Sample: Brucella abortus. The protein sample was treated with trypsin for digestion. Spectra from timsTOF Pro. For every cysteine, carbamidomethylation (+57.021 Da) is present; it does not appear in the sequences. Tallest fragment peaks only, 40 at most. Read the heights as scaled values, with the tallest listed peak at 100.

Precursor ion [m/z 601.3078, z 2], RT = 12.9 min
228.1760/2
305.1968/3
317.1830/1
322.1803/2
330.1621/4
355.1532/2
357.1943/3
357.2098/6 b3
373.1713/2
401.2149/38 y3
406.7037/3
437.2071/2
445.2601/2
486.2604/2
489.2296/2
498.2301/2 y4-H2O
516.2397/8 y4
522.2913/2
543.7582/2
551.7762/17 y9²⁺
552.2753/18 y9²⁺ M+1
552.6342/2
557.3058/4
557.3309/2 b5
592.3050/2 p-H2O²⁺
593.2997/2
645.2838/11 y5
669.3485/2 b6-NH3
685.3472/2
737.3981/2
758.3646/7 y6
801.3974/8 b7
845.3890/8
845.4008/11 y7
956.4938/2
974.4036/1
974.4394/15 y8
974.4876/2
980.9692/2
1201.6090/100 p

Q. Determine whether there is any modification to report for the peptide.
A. Negative.

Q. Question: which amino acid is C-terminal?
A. R = arginine.

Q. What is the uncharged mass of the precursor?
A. It comes to 1200.601 Da, via (m/z − 1.00728) × 2.

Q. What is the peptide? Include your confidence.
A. VKESLEDPER
Posterior probability: 0.99

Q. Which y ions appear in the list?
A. y3, y4, y5, y6, y7, y8 and y9.

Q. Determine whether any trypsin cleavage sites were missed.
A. Yes, 1: after K2.

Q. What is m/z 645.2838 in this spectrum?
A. m/z 645.2838 represents y5, namely the last 5 residues (EDPER), charge 1+.

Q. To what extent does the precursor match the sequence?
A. The m/z calculates to 601.3066, so the error is +2.0 ppm.